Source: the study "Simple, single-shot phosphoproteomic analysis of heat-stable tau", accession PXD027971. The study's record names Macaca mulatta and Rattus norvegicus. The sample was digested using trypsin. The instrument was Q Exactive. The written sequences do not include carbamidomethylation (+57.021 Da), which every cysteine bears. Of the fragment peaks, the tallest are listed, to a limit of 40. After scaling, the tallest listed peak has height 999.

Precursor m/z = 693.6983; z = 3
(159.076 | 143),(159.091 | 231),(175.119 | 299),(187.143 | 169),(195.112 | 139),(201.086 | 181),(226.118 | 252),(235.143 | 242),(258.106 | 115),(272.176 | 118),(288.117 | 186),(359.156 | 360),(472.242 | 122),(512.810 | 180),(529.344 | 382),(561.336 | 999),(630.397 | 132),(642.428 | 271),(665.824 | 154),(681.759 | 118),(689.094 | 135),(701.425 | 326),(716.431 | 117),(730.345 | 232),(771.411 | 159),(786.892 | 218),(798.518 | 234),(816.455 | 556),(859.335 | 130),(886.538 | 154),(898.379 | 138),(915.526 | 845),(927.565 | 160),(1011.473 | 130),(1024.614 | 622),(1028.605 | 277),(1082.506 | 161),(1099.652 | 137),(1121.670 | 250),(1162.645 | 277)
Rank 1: AADQDVGSDVPPEGVLGALLR - 90%
Modified residues: none
Formula: C89H147N25O32
Theoretical neutral mass: 2078.0644 Da
Explained intensity: 40%
Neutral mass: 2078.073 Da
Residues whose order the peaks leave open: A1-D3, Q4-D9, G14-V15, G17-L20
Fragment assignments:
(159.076 | 143) ?,(159.091 | 231) ?,(175.119 | 299) y1,(187.143 | 169) ?,(195.112 | 139) ?,(201.086 | 181) ?,(226.118 | 252) ?,(235.143 | 242) ?,(258.106 | 115) b3,(272.176 | 118) ?,(288.117 | 186) ?,(359.156 | 360) internal-DVGS,(472.242 | 122) ?,(512.810 | 180) y10^2,(529.344 | 382) y5,(561.336 | 999) y11^2,(630.397 | 132) ?,(642.428 | 271) y6,(665.824 | 154) ?,(681.759 | 118) ?,(689.094 | 135) ?,(701.425 | 326) ?,(716.431 | 117) ?,(730.345 | 232) ?,(771.411 | 159) ?,(786.892 | 218) ?,(798.518 | 234) y8,(816.455 | 556) ?,(859.335 | 130) b9,(886.538 | 154) ?,(898.379 | 138) ?,(915.526 | 845) ?,(927.565 | 160) y9,(1011.473 | 130) ?,(1024.614 | 622) y10,(1028.605 | 277) ?,(1082.506 | 161) ?,(1099.652 | 137) ?,(1121.670 | 250) y11,(1162.645 | 277) ?